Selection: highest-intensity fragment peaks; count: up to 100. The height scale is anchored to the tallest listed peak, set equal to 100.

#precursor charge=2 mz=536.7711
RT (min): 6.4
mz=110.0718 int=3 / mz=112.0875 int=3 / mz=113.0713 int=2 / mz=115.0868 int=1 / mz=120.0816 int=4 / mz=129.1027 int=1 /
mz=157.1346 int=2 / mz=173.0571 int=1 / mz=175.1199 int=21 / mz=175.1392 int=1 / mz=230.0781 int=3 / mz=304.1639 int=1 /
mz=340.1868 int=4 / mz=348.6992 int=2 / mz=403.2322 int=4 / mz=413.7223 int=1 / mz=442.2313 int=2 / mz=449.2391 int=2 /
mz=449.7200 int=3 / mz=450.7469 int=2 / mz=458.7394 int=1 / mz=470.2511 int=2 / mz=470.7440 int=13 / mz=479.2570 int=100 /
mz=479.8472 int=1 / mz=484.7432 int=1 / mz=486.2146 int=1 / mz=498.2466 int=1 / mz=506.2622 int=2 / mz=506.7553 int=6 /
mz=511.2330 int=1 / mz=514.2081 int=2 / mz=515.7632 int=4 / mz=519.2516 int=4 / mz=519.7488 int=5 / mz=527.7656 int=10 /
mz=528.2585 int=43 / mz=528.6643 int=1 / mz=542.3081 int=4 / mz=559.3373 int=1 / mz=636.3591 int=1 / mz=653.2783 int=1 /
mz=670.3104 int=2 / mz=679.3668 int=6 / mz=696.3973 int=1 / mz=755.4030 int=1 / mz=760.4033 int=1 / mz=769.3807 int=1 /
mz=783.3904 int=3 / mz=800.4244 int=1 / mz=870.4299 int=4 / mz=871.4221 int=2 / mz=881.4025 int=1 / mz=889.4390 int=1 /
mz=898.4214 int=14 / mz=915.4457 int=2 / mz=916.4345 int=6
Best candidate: DGGFHRVER
Confidence in the match: 99%
Formula: C45H69N17O14; Bond coverage: 8 of 8; Protein match: Hsp20/alpha crystallin family protein (C3Y92_06030, A0A4V0YQM5); Protein positions: 130-138; Stretches of unproven order: none
Annotation: 110.0718 = imm H, 112.0875 = imm R-NH3, 120.0816 = imm F, 173.0571 = b2, 175.1199 = y1, 230.0781 = b3, 304.1639 = y2, 340.1868 = y5-NH3²⁺, 348.6992 = y5²⁺, 403.2322 = y3, 413.7223 = y6-NH3²⁺, 442.2313 = y7-NH3²⁺, 449.7200 = b8²⁺, 450.7469 = y7²⁺, 470.2511 = y8-H2O²⁺, 470.7440 = y8-NH3²⁺, 479.2570 = y8²⁺, 486.2146 = a5, 514.2081 = b5, 527.7656 = precursor-H2O²⁺, 528.2585 = precursor-NH3²⁺, 542.3081 = y4-NH3, 559.3373 = y4, 653.2783 = b6-NH3, 670.3104 = b6, 679.3668 = y5-NH3, 696.3973 = y5, 769.3807 = b7, 870.4299 = a8, 881.4025 = b8-NH3, 898.4214 = b8

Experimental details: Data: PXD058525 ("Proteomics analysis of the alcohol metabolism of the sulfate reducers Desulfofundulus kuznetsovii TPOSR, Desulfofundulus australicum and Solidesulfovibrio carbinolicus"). Recorded for this sample: material: cells; genotype: wild type; treatment: electron donor: ethanol; dose: 20 mM; medium: sulfate basal medium with cobalt and vitamin B12; time: mid-exponential phase. Digestion of the proteins employed trypsin. Setup: Orbitrap Exploris 480, HCD.